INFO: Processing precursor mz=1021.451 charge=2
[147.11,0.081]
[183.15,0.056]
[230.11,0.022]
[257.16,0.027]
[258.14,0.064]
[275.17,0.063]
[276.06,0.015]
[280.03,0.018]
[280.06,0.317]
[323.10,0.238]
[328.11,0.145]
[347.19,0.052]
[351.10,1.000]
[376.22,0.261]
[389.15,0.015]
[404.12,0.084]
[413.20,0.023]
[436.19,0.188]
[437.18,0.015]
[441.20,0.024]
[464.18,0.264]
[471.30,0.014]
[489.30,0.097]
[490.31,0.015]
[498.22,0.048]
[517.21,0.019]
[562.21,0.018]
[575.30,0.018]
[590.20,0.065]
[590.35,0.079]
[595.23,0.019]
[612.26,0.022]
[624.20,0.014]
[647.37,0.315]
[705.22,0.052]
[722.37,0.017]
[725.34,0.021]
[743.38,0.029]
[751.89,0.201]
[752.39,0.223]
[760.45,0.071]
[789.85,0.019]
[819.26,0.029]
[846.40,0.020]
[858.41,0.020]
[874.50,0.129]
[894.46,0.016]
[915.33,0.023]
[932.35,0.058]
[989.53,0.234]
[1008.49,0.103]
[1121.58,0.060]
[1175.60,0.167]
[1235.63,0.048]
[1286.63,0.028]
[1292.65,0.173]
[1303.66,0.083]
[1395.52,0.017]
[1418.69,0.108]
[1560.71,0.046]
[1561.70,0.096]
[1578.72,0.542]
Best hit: C[+47.9847]QAIC[+57.0215]DQWDNLGTLTQK
Est. probability: 0.90
Alternative assignments: none
Calculated mass: 2040.8881 Da
Share of listed intensity explained: 75%
Backbone bonds with an ion: 15 of 16
Source protein: Alpha-actinin-3 (Actn3, O88990)
Protein's organism: Mus musculus
Precursor neutral mass: 2040.887 Da
Explained peaks: 147.11 = y1, 230.11 = internal-TQ, 257.16 = y2-H2O, 258.14 = y2-NH3, 275.17 = y2, 276.06 = internal-C[+57.0215]D, 280.06 = b2, 323.10 = a3, 351.10 = b3, 376.22 = y3, 389.15 = internal-IC[+57.0215]D, 404.12 = internal-C[+57.0215]DQ, 436.19 = a4, 464.18 = b4, 471.30 = y4-H2O, 489.30 = y4, 517.21 = internal-IC[+57.0215]DQ, 590.20 = internal-C[+57.0215]DQW, 590.35 = y5, 624.20 = b5, 647.37 = y6, 760.45 = y7, 846.40 = y14(2+), 874.50 = y8, 989.53 = y9, 1175.60 = y10, 1286.63 = y11-NH3, 1303.66 = y11, 1395.52 = b11, 1418.69 = y12, 1560.71 = y13-H2O, 1561.70 = y13-NH3, 1578.72 = y13

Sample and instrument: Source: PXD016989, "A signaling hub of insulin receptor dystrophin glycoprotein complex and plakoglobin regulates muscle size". The sample was taken from Mus musculus. The sample: extract: anion exchange (Resource Q) protein complex fraction, SDS-PAGE lane in-gel digest. Protein cleavage by trypsin. Spectra were acquired by HCD fragmentation; the instrument was Q Exactive.